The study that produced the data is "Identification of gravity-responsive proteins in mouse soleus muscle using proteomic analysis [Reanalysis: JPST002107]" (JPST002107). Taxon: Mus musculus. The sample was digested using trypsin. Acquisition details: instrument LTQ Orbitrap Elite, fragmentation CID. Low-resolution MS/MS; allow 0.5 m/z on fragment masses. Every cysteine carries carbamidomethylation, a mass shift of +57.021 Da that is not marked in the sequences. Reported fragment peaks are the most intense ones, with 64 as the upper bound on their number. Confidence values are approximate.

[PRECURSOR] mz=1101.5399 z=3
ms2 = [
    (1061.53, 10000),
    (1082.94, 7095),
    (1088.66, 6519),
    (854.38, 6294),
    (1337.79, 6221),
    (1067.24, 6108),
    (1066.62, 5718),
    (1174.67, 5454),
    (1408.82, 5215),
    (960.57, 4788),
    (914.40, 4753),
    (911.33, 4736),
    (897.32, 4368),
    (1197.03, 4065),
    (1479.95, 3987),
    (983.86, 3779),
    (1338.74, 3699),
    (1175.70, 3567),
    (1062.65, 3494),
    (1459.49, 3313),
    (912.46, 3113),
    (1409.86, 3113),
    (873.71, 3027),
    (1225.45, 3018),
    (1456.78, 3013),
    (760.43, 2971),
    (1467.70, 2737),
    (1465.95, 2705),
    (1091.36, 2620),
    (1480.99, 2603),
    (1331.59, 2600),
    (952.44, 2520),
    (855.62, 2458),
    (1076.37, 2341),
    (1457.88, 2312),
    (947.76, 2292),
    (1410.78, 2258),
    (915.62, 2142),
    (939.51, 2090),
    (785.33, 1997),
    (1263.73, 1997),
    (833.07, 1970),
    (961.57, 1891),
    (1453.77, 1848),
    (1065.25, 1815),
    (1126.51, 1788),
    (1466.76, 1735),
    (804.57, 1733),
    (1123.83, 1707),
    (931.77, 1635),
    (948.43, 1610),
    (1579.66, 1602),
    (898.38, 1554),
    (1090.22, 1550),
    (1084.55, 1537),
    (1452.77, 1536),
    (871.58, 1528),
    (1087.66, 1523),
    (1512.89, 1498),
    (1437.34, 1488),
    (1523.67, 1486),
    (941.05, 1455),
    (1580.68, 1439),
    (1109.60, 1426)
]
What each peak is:
760.43 → y7
873.71 → y8
785.33 → b6
914.40 → b7
1126.51 → b9
1066.62 → b19^2
1465.95 → b27^2
Plausible peptides:
#1 (+43.01)-QREEQAEPDGTEVADKAAYLQGLNSADLLK (less likely, 35%)
#2 other (more likely than not, 65%)
Precursor neutral mass: 3301.598 Da